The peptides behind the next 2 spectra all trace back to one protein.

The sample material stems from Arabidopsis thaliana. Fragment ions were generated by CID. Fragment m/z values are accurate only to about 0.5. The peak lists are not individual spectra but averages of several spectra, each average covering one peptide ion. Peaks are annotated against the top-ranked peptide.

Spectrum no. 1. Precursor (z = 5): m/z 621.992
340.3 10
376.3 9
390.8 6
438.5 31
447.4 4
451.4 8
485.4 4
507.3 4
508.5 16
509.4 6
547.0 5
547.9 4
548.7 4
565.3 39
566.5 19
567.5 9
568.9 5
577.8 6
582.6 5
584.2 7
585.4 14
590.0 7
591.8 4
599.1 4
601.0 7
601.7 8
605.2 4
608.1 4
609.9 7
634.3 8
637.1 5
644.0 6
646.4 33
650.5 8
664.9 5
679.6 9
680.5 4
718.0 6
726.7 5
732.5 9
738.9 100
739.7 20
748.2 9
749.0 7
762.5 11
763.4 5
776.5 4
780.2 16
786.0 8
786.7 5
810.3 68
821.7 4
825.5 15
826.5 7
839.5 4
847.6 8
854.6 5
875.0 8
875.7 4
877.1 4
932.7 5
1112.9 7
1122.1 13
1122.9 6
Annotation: 451.4 y1+, 508.5 y2+, 565.3 y3+, 376.3 y4++, 738.9 y15+++, 810.3 y17+++, 825.5 b9++, 875.0 b10++, 1122.1 b15++, 762.5 b4-H2O+, 679.6 y10++ or b3+, 847.6 y5-NH3+ or y18+++, 509.4 y2+ iso1, 763.4 b4-H2O+ iso1
First choice: (itraq8)-NFLTLPNIK(itraq8)VPLILGIWGGK(itraq8)
Conf.: 99%

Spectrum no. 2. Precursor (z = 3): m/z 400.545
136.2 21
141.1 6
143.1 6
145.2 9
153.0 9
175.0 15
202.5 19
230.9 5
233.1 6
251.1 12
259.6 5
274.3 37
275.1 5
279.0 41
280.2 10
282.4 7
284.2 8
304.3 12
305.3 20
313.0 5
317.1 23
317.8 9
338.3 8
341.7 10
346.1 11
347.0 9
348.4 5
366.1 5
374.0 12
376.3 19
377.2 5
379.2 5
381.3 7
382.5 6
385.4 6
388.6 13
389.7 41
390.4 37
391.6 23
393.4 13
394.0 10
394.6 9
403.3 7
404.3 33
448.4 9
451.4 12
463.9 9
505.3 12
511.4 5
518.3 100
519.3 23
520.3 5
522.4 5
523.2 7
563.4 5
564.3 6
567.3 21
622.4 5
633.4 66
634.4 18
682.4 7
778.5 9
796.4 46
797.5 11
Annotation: 175.0 y1+, 274.3 y2+, 403.3 y3+, 518.3 y4+, 259.6 y4++, 633.4 y5+, 317.1 y5++, 796.4 y6+, 404.3 b1+, 567.3 b2+, 682.4 b3+, 463.9 b5++, 376.3 a1+, 136.2 Imm-Y, 519.3 y4+ iso1, 634.4 y5+ iso1
First choice: (itraq8)-VYDDEVR
Conf.: 99%

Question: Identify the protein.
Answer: Ribulose bisphosphate carboxylase/oxygenase activase, chloroplastic (RCA, P10896).

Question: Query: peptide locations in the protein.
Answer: NFLTLPNIKVPLILGIWGGK (148-167), VYDDEVR (352-358).

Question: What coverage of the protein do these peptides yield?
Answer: 6% of the sequence (27 out of 474 residues).